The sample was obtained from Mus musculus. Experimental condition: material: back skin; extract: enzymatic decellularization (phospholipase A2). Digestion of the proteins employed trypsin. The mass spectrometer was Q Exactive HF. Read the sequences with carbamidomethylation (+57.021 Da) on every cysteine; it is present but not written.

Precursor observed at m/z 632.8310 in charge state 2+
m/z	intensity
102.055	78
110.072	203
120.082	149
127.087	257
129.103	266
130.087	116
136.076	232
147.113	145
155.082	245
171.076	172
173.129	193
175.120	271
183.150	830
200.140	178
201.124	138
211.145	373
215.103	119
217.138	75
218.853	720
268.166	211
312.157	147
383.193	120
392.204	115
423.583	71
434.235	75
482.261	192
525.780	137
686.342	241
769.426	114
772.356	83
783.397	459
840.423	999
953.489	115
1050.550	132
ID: VDPLGPPTSPER
P(correct): 99%
Molecular formula: C55H89N15O19 | Intensity explained: 42% | Source protein: Titin (Ttn, A2ASS6) | Measured neutral mass: 1263.647 Da
Fragment ions:
m/z 102.055: imm. E
m/z 175.120: y1
m/z 215.103: b2
m/z 268.166: internal PLG
m/z 312.157: b3
m/z 383.193: y7-H2O 2+
m/z 392.204: y7 2+
m/z 482.261: b5
m/z 525.780: y10 2+
m/z 686.342: y6
m/z 783.397: y7
m/z 840.423: y8
m/z 953.489: y9
m/z 1050.550: y10